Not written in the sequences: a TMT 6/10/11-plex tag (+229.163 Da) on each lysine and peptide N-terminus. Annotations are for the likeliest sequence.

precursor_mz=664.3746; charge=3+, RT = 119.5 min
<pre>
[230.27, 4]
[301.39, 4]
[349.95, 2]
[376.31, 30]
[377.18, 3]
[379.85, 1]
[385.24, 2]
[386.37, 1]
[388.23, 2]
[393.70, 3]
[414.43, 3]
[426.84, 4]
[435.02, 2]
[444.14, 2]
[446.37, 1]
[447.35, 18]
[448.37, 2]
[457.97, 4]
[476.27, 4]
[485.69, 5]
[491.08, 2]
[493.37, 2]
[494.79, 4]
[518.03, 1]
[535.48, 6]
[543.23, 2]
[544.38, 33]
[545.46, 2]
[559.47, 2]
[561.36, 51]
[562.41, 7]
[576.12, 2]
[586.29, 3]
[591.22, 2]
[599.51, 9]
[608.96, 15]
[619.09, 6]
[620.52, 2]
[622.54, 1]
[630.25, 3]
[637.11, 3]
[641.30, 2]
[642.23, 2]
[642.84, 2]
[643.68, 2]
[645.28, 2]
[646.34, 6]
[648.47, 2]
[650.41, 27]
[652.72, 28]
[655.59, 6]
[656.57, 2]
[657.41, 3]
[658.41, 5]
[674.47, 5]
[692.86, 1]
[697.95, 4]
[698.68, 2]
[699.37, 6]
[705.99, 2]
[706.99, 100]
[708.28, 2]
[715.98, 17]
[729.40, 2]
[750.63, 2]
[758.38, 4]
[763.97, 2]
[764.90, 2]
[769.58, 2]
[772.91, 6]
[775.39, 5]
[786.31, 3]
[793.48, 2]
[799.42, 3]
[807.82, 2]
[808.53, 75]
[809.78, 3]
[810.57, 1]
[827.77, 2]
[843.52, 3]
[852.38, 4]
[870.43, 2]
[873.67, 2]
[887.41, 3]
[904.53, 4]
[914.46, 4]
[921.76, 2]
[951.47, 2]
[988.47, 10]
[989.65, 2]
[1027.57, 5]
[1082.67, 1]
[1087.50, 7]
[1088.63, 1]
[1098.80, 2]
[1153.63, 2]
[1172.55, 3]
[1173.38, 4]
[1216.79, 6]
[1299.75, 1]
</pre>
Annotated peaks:
  376.31 y_1 +K
  447.35 y_2 +A
  561.36 y_3 +N
  674.47 y_4 +L
  775.39 y_5 +T
  388.23 y_5^2
  904.53 y_6 +Q(+0.98)
  586.29 b_3 +IDQ
  699.37 b_4 +L
  988.47 b_7 +SSD
  494.79 b_7^2
  1087.50 b_8 +V
  544.38 b_8^2
  608.96 b_9^2 +Q(+0.98)
  715.98 b_11^2 +TL
  772.91 b_12^2 +N
  808.53 b_13^2 +A
  657.41 y_4-17
  650.41 b_10-18^2
  706.99 b_11-18^2
  377.18 y_1 isotope
  448.37 y_2 isotope
  562.41 y_3 isotope
  989.65 b_7 isotope
  1088.63 b_8 isotope
Sequences that fit:
  IDQLSSDVQ(+0.98)TLNAK (99%)
Mods: deamidation on Q9
Formula: C80[13C]8H149N19[15N]2O30
Monoisotopic mass: 1990.0988 Da
Cleavages seen: 9 of 13
Order not fixed by the main ion series: I1-Q3, S5-D7

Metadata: Proteolysis: trypsin. Fragmentation was carried out by CID, with Orbitrap Fusion Lumos as the instrument. The fragment scans are low resolution (about ±0.5 m/z).